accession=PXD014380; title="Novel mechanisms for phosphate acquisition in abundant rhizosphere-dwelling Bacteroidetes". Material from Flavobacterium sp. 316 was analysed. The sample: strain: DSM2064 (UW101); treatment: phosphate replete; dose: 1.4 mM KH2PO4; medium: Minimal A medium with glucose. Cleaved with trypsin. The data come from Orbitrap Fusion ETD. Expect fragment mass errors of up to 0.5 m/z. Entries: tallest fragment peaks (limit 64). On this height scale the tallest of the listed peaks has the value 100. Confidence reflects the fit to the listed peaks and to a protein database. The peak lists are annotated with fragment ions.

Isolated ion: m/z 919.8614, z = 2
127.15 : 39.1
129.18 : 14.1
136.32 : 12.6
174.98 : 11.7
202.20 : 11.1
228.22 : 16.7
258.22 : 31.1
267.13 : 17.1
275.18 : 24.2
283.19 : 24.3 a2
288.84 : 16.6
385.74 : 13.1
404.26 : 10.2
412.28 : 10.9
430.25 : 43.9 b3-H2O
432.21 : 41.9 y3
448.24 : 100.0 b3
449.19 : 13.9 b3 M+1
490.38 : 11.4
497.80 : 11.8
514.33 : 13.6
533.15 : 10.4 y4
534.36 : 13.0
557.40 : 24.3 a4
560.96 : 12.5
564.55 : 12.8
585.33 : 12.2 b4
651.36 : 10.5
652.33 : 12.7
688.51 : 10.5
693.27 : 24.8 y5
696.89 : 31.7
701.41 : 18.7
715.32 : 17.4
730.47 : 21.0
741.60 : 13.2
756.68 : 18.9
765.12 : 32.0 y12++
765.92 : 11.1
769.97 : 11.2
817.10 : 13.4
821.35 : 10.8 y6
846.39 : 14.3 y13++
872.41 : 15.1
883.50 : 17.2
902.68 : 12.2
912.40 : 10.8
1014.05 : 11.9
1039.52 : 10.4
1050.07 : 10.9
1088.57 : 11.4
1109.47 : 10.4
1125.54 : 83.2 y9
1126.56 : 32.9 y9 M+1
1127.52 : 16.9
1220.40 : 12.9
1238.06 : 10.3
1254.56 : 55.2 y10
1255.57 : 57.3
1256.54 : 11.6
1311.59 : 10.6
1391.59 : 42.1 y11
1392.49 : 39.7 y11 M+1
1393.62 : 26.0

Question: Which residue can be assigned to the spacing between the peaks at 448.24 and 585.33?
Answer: Observed difference: 137.09. Matching residue: histidine (H). Residue mass: 137.06.

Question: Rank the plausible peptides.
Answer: FYHHESC(+57.02)GQC(+57.02)TPC(+57.02)R
Estimated confidence: 99%
Could also be: n/a

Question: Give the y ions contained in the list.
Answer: y3, y4, y5, y6, y9, y10, y11, y12 and y13.